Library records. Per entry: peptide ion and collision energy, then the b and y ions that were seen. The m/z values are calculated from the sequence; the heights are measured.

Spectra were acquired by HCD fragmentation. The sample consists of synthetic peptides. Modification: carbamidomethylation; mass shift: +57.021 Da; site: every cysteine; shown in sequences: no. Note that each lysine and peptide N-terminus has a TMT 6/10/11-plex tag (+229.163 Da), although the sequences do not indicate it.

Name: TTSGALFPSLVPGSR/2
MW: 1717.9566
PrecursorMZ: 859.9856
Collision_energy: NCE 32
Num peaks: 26
175.119 30 y1
262.151 3 y2
319.172 3 y3
331.218 52 b1
416.225 100 y4
432.266 28 b2
515.294 15 y5
519.298 22 b3
576.319 19 b4
628.378 5 y6
647.356 51 b5
715.410 5 y7
760.440 74 b6
812.462 72 y8
907.509 84 b7
959.531 28 y9
1004.561 1 b8
1072.615 14 y10
1091.593 9 b9
1143.652 6 y11
1200.674 13 y12
1204.677 12 b10
1287.706 15 y13
1303.746 24 b11
1388.753 21 y14
1544.852 5 b14

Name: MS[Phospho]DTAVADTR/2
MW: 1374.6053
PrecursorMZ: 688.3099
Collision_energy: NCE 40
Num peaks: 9
175.119 17 y1
276.167 100 y2
361.211 8 b1
391.194 2 y3
462.231 1 y4
632.336 2 y6
643.236 1 b3
733.384 8 y7
848.411 2 y8

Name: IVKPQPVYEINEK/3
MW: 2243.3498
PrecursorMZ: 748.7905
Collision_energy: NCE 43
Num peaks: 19
343.254 58 b1
376.276 43 y1
400.294 46 b3^2
442.323 36 b2
448.820 6 b4^2
505.318 22 y2
512.850 100 b5^2
561.376 10 b6^2
610.910 25 b7^2
619.361 38 y3
692.442 11 b8^2
732.445 21 y4
756.963 10 b9^2
799.581 16 b3
861.488 13 y5
902.024 1 y11^2
1123.620 2 y7
1220.672 12 y8
1445.784 5 y10

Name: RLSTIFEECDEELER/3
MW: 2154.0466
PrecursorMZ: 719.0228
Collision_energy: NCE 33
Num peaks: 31
175.119 69 y1
193.639 6 b1^2
293.697 6 b3^2
304.162 11 y2
344.221 21 b4^2
386.271 6 b1
400.763 32 b5^2
417.246 31 y3
474.297 55 b6^2
475.698 10 y7^2
538.819 100 b7^2
546.288 28 y4
586.387 4 b3
603.340 65 b8^2
675.331 58 y5
683.355 23 b9^2
687.435 46 b4
740.869 74 b10^2
790.358 34 y6
800.519 20 b5
805.390 28 b11^2
869.911 37 b12^2
926.453 12 b13^2
947.588 10 b6
950.388 46 y7
990.975 13 b14^2
1076.630 8 b7
1079.431 33 y8
1205.673 4 b8
1208.474 24 y9
1355.542 14 y10

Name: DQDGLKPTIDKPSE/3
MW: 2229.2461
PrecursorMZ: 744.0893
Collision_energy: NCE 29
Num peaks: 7
345.197 33 b1
558.327 50 b6^2
588.283 100 b3
689.403 50 y4
771.432 67 b10^2
821.993 100 y11^2
1115.615 17 y8